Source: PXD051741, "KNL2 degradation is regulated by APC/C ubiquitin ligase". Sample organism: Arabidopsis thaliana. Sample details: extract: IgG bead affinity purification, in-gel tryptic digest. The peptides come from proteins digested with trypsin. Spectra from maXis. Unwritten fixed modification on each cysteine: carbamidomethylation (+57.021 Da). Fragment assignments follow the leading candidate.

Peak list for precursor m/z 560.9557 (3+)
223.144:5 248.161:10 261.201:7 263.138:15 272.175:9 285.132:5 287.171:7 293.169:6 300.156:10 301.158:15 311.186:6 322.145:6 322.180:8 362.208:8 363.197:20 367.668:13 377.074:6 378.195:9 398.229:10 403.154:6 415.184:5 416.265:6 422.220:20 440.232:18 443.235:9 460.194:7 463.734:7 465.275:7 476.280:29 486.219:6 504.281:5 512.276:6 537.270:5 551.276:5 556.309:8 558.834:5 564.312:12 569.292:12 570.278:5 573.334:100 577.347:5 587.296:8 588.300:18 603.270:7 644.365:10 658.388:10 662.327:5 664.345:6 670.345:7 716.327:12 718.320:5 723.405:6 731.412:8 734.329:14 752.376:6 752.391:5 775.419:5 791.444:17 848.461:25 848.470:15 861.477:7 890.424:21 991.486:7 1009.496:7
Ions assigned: [(363.197, "y3"), (476.280, "y4"), (573.334, "y5"), (287.171, "y5 2+"), (644.365, "y6"), (791.444, "y7"), (848.461, "y8"), (440.232, "b3"), (587.296, "b4"), (734.329, "b5"), (367.668, "b5 2+"), (890.424, "b7"), (556.309, "y5-NH3"), (422.220, "b3-H2O"), (569.292, "b4-H2O"), (716.327, "b5-H2O"), (285.132, "HF internal")]
Best hit: [Acetyl]-LHFFM[Oxidation]VGFAPLTSR, probability 85%; else something unlisted, probability 15%
Formula: C80H117N19O19S
Monoisotopic mass: 1679.8494 Da
Cleavages seen: 9 of 13
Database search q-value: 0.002
Stretches of unproven order: L1-F3, T12-R14